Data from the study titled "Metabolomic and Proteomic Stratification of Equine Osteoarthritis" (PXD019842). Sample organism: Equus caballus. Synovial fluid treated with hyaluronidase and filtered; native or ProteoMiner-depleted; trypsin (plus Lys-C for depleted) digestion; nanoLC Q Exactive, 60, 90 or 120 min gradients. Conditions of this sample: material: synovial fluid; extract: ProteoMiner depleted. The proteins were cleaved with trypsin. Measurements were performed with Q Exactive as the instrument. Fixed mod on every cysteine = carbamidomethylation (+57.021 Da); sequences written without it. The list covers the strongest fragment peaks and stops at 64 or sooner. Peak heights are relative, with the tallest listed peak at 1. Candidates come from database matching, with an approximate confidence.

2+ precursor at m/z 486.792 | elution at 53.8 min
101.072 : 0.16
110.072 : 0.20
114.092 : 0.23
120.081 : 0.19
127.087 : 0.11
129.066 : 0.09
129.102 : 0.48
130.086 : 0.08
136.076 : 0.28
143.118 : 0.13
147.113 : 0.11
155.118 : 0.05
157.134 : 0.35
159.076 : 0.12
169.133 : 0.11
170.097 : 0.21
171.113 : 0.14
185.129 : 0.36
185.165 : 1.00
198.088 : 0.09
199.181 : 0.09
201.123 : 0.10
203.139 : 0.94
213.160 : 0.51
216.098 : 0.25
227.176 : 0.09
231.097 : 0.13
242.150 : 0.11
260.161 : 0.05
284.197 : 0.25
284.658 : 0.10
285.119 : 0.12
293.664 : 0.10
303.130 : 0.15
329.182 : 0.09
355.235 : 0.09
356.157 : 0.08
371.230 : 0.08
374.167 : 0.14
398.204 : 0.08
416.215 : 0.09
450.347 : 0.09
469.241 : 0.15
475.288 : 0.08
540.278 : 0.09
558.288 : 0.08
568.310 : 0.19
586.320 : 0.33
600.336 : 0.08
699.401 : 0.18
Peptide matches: {"LVASSQLALA": "high, 99%"}
Mods: none | Elemental formula: C43H77N11O14 | Monoisotopic mass: 971.5651 Da | Explained intensity: 49% | Bonds covered: 6 of 9 | Source protein: Albumin (ALB, P35747) | Protein positions: 598-607 | Protein's organism: Equus caballus
Peak identities: y2+ 203.139, b2+ 213.160, b3+ 284.197, b4+ 371.230, b6+ 586.320, b7+ 699.401, y2-H2O+ 185.129, b6-H2O+ 568.310, a2+ 185.165, int(SSQ-H2O) 285.119, int(SSQ) 303.130, int(SQL) 329.182, int(ASSQ) 374.167, int(SSQL) 416.215, imm. Q 101.072